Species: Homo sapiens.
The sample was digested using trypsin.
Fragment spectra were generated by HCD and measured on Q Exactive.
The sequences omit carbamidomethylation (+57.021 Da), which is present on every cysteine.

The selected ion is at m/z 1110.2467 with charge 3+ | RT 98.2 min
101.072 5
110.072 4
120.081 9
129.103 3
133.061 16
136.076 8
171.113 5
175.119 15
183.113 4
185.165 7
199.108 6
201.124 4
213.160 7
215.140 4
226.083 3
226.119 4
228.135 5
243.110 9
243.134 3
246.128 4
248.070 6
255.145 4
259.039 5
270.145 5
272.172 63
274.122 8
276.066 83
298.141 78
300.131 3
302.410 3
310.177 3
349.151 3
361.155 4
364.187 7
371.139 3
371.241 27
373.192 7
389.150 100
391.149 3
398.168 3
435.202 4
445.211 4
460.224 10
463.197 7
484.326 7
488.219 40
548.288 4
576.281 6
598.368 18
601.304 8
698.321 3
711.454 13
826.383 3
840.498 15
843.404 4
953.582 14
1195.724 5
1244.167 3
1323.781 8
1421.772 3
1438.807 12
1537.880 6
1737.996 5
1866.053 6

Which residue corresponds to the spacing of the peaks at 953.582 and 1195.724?
Difference 242.142, in line with lysine (K) with a diglycine remnant of ubiquitin (residue mass 242.138).

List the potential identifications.
DCLVLNQGYLSEAGASLVDQK(+114.04)LELNIVPR
Estimated confidence: 0.99

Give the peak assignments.
389.150: b(3) | 276.066: b(2) | 272.172: y(2) | 488.219: b(4) | 371.241: y(3) | 598.368: y(5) | 840.498: y(7) | 175.119: y(1) | 953.582: y(8) | 711.454: y(6) | 1438.807: y(11) | 460.224: a(4) | 243.110: int(NQ) | 136.076: immonium Y | 601.304: b(5) | 1323.781: y(10) | 274.122: int(CL) | 364.187: int(YLS) | 463.197: int(NQGY) | 185.165: int(LV-CO) | 373.192: int(CLV) | 484.326: y(4) | 213.160: int(LV) | 248.070: a(2) | 1537.880: y(12) | 1866.053: y(16) | 1737.996: y(14) | 1195.724: y(9) | 101.072: immonium Q | 228.135: int(LN) | 361.155: a(3) | 843.404: b(7) | 215.140: int(LE-CO) | 246.128: int(CL-CO) | 201.124: int(LS) | 255.145: y(2)-NH3 | 183.113: int(LS-H2O) | 349.151: int(QGY) | 243.134: int(LE) | 826.383: b(7)-NH3 | 371.139: b(3)-H2O | 1421.772: y(11)-NH3 | 300.131: int(NQG) | 698.321: b(6)-NH3

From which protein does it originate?
Phosphatidylinositol 4-kinase type 2-alpha (PI4K2A, Q9BTU6), residues 182 to 210.